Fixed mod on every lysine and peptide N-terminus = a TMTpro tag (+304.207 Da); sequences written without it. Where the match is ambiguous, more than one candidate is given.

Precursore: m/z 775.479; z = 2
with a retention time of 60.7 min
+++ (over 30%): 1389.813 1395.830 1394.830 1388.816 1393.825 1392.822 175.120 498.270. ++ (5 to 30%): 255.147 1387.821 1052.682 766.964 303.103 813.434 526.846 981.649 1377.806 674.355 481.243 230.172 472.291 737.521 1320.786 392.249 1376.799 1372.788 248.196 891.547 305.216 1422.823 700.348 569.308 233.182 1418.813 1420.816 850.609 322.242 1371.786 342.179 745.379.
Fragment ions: 175.120 = y1, 305.216 = intact tag, 481.243 = y4-NH3, 498.270 = y4, 526.846 = b4^2, 569.308 = y5, 700.348 = y6, 737.521 = b1, 766.964 = prec-NH3^2, 813.434 = y7, 850.609 = b2, 981.649 = b3, 1052.682 = b4
Rank 1: KIMAPPER
Estimated confidence: confident
Elemental formula: C57[13C]14H122N14[15N]4O17S | Calculated mass: 1548.9307 Da | Bonds covered: 5 of 7 | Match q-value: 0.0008 | Species: Mus musculus | Stretches of unproven order: P5-E7

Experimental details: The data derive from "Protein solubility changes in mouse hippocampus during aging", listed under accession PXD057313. The sample material stems from Mus musculus. Experimental condition: run type: fraction series; material: hippocampus; fraction: 11. Digested with trypsin. Recorded with HCD fragmentation (instrument: Orbitrap Exploris 480).